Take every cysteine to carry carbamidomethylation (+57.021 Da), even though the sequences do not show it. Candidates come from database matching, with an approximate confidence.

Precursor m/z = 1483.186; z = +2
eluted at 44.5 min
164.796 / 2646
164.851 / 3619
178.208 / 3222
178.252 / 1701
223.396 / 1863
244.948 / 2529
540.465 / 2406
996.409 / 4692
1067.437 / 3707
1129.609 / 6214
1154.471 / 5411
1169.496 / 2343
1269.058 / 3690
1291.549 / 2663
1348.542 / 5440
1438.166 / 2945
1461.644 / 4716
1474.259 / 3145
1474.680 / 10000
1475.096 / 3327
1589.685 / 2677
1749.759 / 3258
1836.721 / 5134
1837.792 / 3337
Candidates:
1) LVTDVTKKEDSCQLGHSAGPCMGMTSR (90%)
Molecular formula: C119H201N37O43S4
Calculated monoisotopic mass: 2964.3562 Da
Explained intensity: 58%
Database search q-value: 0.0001
Stretches of unproven order: L1-D4, V5-D10, G19-R27
Fragment matches: y9 (996.409) | y10 (1067.437) | b10 (1129.609) | y11 (1154.471) | y23++ (1269.058) | y12 (1291.549) | y13 (1348.542) | y14 (1461.644) | p-NH3++ (1474.680) | y15 (1589.685) | y16 (1749.759)

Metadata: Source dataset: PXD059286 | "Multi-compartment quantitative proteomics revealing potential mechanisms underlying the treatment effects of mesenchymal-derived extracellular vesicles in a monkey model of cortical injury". Material from Macaca mulatta was analysed. The sample: material: depleted plasma; health: cortical injury of primary motor cortex; time: 14 days after injury (before second infusion). Enzymatic digestion was performed using trypsin. Spectra from Orbitrap Fusion Lumos, fragmentation method HCD.